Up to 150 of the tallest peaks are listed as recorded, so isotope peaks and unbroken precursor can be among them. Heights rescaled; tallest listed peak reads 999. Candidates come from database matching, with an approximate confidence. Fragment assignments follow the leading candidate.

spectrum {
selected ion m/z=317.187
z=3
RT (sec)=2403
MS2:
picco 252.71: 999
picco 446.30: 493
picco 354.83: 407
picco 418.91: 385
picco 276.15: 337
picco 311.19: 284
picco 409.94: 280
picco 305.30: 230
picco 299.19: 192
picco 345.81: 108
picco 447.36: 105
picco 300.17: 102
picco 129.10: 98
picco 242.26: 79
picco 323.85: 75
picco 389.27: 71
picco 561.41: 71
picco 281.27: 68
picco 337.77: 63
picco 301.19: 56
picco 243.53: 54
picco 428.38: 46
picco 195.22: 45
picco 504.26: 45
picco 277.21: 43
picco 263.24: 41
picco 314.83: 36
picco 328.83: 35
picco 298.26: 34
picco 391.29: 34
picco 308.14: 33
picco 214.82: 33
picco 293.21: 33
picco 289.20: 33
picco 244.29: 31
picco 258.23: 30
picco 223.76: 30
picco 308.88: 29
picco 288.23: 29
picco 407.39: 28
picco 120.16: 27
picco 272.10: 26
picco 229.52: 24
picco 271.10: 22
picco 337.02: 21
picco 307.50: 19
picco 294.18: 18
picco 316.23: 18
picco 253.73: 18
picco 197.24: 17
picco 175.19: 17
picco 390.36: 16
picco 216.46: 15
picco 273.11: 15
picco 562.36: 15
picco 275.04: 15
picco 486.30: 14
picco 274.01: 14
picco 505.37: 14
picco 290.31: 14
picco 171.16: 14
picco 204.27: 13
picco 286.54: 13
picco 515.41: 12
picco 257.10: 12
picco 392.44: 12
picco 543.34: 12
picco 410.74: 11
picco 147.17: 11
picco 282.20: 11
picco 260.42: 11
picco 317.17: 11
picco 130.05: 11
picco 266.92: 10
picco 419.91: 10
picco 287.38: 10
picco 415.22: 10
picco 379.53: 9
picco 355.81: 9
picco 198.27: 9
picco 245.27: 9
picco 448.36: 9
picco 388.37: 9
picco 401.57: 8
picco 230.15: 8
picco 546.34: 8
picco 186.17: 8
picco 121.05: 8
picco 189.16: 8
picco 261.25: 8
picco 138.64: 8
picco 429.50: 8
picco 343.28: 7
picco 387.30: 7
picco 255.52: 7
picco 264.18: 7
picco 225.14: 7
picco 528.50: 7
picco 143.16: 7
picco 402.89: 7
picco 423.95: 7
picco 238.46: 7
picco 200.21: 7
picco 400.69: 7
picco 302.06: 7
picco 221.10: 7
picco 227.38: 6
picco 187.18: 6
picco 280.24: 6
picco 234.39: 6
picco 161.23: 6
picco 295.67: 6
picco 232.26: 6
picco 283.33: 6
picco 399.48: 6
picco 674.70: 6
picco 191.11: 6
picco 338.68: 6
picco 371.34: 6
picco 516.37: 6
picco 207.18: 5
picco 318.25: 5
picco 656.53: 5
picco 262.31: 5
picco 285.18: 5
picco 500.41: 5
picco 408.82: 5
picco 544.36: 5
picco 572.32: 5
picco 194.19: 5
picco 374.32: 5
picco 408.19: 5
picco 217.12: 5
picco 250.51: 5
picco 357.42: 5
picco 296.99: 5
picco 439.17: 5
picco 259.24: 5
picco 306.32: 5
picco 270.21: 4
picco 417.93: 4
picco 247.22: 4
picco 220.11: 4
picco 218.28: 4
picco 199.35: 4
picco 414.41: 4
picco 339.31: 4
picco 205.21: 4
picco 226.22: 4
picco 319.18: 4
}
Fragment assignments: Imm-F 120.16, y4(2+) 223.76, b2 242.26, b4(2+) 252.71, y2 276.15, precursor-H2O(3+) 311.19, b6(2+) 337.77, y6-H2O(2+) 345.81, y6(2+) 354.83, y7-H2O(2+) 409.94, y7(2+) 418.91, y4 446.30, y4 iso1 447.36, b4 504.26, b4 iso1 505.37
Putative peptide: LKFN(+0.98)GLTR
Posterior probability: 95%
Runners-up: none found
Modified residues: deamidation on N4
Chemical formula: C43H72N12O12
Theoretical neutral mass: 948.5393 Da
Intensity explained: 59%
Bonds covered: 4 of 7
Precursor neutral mass: 948.539 Da

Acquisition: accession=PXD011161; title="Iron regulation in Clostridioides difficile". In terms of species, the sample is from Clostridioides difficile 050-P50-2011. Conditions of this sample: material: cells (cytoplasmic proteome); genotype: wild type; treatment: low iron; dose: 0.2 µM iron; time: exponential growth phase; medium: Clostridium difficile minimal medium (CDMM). The proteins underwent trypsin digestion. The fragmentation method was CID, and the measurements were made on LTQ Orbitrap Elite. Low-resolution MS/MS; allow 0.5 m/z on fragment masses.